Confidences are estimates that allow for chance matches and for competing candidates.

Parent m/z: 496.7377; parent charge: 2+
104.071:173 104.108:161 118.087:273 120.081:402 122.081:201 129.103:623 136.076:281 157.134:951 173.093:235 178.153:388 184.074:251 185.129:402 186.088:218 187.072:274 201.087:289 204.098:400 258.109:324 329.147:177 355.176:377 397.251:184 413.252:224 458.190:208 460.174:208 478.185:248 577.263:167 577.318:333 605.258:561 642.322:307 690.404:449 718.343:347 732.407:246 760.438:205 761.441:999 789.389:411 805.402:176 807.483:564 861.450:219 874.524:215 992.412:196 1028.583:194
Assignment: AEQEFLANA, 0.99
Molecular formula: C43H65N11O16; Matched intensity: 28%; Cleavages seen: 6 of 8; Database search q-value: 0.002; Protein: 18S rRNA aminocarboxypropyltransferase (TSR3, Q9UJK0); Protein positions: 217-225; Residues the ladder does not order: A1-E2, N8-A9
Fragment ions:
F immonium: 120.081
a(2): 173.093
y(2)-18: 186.088
y(2)-17: 187.072
b(2): 201.087
y(2): 204.098
y(3)-17: 258.109
b(3): 329.147
b(4): 458.190
a(5): 577.263
b(5): 605.258
b(6): 718.343

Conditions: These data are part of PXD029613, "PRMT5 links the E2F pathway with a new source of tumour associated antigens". The specimen is from Homo sapiens. HLA class I complexes immunoprecipitated with W6/32 antibody, eluted with acetic acid, peptides separated on ProSwift RP-1S into two pooled fractions (even/odd), label-free, Orbitrap Fusion Lumos. Recorded for this sample: strain: HCT116; material: colon cancer cells. Note that the peptides were measured with no protease digestion. The measurements were made on Orbitrap Fusion Lumos.